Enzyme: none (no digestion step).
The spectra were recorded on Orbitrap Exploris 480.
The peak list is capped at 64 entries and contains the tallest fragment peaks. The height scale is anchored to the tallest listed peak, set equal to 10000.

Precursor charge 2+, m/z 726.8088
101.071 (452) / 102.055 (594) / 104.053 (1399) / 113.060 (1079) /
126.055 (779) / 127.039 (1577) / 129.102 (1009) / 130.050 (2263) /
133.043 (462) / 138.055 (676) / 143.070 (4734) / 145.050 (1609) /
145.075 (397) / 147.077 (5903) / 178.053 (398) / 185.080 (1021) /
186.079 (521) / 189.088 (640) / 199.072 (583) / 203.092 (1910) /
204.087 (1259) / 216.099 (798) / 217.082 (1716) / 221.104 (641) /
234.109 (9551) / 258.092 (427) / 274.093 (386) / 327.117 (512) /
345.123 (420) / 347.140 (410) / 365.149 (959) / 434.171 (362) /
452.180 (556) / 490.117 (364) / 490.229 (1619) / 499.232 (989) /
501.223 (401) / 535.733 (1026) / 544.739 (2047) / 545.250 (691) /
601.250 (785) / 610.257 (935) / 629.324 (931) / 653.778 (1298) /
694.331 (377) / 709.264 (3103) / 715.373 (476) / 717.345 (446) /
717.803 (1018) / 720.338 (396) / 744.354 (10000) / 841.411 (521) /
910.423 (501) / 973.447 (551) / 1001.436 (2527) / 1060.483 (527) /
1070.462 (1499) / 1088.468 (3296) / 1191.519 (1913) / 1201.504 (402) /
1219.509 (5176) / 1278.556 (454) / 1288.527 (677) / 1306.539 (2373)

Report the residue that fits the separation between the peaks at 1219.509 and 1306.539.
For a gap of 87.030, the match is serine (S), with residue mass 87.032.

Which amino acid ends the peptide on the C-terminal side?
Glutamine, Q.

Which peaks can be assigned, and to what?
147.077 (y1 +Q) | 234.109 (y2 +S) | 365.149 (y3 +M) | 452.180 (y4 +S) | 709.264 (y6 +PC[+57.0215]) | 629.324 (b5) | 744.354 (b6 +D) | 841.411 (b7 +P) | 1001.436 (b8 +C[+57.0215]) | 501.223 (b8^2) | 1088.468 (b9 +S) | 544.739 (b9^2) | 1219.509 (b10 +M) | 610.257 (b10^2) | 1306.539 (b11 +S) | 653.778 (b11^2) | 130.050 (y1-17) | 216.099 (y2-18) | 217.082 (y2-17) | 347.140 (y3-18) | 434.171 (y4-18) | 1070.462 (b9-18) | 535.733 (b9-18^2) | 1201.504 (b10-18) | 601.250 (b10-18^2) | 1288.527 (b11-18) | 973.447 (a8) | 1191.519 (a10) | 717.803 (prec-18^2) | 258.092 (int. PC[+57.0215]) | 345.123 (int. PC[+57.0215]S) | 101.071 (immonium Q) | 102.055 (immonium E) | 104.053 (immonium M) | 133.043 (immonium C(cam))

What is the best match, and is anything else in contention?
LERETDPC[+57.0215]SMSQ
Estimated confidence: confident

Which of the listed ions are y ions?
y1, y2, y3, y4 and y6.

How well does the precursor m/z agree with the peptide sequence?
Compared with the calculated m/z (726.8083), the error amounts to +0.7 ppm.